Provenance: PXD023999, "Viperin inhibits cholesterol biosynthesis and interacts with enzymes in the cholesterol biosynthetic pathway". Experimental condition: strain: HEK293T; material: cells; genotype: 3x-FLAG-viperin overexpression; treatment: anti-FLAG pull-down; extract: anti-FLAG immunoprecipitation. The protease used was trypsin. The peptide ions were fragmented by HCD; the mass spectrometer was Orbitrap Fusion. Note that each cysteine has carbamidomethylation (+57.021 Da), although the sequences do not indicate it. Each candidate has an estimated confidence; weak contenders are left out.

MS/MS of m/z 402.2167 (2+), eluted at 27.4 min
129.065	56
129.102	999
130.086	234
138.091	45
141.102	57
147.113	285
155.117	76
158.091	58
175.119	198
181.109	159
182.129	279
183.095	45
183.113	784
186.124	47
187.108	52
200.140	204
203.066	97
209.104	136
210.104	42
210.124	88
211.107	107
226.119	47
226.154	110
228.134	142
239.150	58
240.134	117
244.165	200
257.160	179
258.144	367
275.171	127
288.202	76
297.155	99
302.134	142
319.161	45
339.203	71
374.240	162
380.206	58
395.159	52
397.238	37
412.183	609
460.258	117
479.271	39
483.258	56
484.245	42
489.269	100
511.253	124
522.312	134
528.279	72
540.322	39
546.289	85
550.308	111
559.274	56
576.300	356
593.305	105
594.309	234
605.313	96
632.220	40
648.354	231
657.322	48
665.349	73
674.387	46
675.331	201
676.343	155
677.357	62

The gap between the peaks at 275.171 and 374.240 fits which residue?
A residue mass of 99.068, that of valine (V), matches the observed gap of 99.069.

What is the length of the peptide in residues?
Length: 7 residues.

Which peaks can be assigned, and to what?
147.113 is y1; 275.171 is y2; 374.240 is y3; 489.269 is y4; 576.300 is y5; 228.134 is b2; 657.322 is b6; 129.102 is y1-H2O; 130.086 is y1-NH3; 257.160 is y2-H2O; 258.144 is y2-NH3; 559.274 is y5-NH3; 210.124 is b2-H2O; 211.107 is b2-NH3; 297.155 is b3-H2O; 412.183 is b4-H2O; 511.253 is b5-H2O; 200.140 is a2; 302.134 is internal VSD

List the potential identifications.
1. QVSDVQK (confident)

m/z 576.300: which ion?
m/z 576.300 is y5: the last 5 residues (SDVQK), charge 1+.